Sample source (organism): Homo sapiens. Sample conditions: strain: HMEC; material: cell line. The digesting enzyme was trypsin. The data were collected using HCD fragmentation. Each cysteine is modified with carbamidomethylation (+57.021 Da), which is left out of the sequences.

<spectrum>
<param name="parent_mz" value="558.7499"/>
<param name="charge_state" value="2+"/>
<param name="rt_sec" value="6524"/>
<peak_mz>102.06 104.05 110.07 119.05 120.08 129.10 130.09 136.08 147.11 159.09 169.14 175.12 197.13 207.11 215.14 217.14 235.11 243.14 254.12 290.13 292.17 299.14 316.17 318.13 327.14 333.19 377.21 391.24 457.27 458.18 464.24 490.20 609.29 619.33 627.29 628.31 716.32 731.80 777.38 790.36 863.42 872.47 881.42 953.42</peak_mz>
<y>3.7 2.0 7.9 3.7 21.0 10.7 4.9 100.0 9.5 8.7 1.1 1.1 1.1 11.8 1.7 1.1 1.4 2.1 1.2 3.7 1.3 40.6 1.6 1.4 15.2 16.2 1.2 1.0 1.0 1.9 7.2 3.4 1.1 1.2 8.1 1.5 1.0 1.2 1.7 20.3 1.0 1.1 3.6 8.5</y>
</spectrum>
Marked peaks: 104.05 immonium M | 129.10 y1-H2O | 130.09 y1-NH3 | 136.08 immonium Y | 147.11 y1 | 159.09 immonium W | 290.13 internal-MW-CO | 299.14 a2 | 316.17 y2-NH3 | 318.13 internal-MW | 327.14 b2 | 333.19 y2 | 458.18 internal-YYM | 464.24 y3 | 490.20 b3 | 627.29 y4 | 790.36 y5 | 953.42 y6
Suggested sequence: YYYYMWK
Posterior probability: 99%
PTMs: none
Precursor error: +5.9 ppm
Share of listed intensity explained: 77%
Bonds covered: 6 of 6
Source protein: Sodium-dependent neutral amino acid transporter B(0)AT2 (SLC6A15, Q9H2J7)
Protein positions: 568-574